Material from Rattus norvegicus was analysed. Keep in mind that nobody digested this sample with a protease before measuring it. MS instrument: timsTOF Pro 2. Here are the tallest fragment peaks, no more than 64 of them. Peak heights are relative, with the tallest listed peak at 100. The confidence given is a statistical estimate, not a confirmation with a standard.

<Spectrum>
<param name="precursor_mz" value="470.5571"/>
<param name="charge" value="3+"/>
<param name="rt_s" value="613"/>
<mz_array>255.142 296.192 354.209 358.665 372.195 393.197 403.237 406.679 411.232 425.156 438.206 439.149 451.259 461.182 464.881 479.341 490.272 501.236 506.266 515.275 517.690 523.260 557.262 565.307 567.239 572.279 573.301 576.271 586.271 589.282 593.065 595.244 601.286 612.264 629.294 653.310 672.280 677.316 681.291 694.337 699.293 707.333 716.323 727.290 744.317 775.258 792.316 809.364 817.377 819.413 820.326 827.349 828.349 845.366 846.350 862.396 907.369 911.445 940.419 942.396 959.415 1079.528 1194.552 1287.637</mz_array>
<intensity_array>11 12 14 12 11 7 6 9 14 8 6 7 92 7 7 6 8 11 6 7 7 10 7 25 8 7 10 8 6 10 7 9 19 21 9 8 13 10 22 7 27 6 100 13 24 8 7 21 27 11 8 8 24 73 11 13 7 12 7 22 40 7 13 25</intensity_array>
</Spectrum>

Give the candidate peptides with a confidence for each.
SQRTQDENPVVH (confidence 99%)

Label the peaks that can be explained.
255.142	y2
296.192	internal PVV
354.209	y3
358.665	b6++
372.195	b3
451.259	y4
464.881	p-NH3+++
501.236	internal RTQD
565.307	y5
573.301	a5
589.282	y10-NH3++
601.286	b5
653.310	y11-NH3++
677.316	y6-NH3
694.337	y6
699.293	b6-NH3
716.323	b6
809.364	y7
817.377	a7
827.349	b7-H2O
828.349	b7-NH3
845.366	b7
942.396	b8-NH3
959.415	b8
1194.552	y10

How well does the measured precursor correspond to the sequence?
Calculation gives m/z 470.5638, hence an error of -14.2 ppm.

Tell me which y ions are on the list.
y2, y3, y4, y5, y6, y7 and y10.